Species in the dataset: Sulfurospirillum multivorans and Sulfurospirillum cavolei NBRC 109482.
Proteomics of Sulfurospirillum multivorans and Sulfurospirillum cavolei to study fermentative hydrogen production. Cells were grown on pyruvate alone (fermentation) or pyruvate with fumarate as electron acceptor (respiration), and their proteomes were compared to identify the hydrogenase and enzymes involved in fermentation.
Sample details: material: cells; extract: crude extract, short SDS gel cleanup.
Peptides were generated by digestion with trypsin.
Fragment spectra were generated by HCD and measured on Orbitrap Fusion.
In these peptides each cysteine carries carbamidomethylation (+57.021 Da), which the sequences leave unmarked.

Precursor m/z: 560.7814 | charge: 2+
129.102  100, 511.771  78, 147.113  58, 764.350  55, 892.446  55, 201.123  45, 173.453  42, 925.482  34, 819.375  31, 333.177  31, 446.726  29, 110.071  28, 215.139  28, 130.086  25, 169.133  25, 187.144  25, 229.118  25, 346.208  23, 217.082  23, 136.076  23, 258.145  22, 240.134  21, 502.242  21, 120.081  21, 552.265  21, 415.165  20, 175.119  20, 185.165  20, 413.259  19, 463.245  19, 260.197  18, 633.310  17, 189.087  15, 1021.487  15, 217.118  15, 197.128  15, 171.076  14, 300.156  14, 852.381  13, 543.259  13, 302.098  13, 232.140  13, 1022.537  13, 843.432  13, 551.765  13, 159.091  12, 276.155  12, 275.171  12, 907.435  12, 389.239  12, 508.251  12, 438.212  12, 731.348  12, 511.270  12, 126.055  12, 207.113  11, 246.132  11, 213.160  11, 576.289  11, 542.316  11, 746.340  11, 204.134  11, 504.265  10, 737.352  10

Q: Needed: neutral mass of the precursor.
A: Subtract 1.00728 from the m/z and multiply the result by 2: 1119.548 Da.

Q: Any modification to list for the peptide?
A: No, nothing to report.

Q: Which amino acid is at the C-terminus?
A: That is lysine (K).

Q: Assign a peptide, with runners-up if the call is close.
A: VEKMEDLEK
How sure: almost certain

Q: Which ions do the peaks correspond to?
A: 129.102 (y1-H2O+); 130.086 (y1-NH3+); 147.113 (y1+); 201.123 (a2+); 229.118 (b2+); 258.145 (y2-H2O+); 276.155 (y2+); 389.239 (y3+); 438.212 (y7-NH3++); 446.726 (y7++); 502.242 (y8-H2O++); 504.265 (y4+); 552.265 (parent-NH3++); 633.310 (y5+); 746.340 (y6-H2O+); 764.350 (y6+); 892.446 (y7+); 1021.487 (y8+)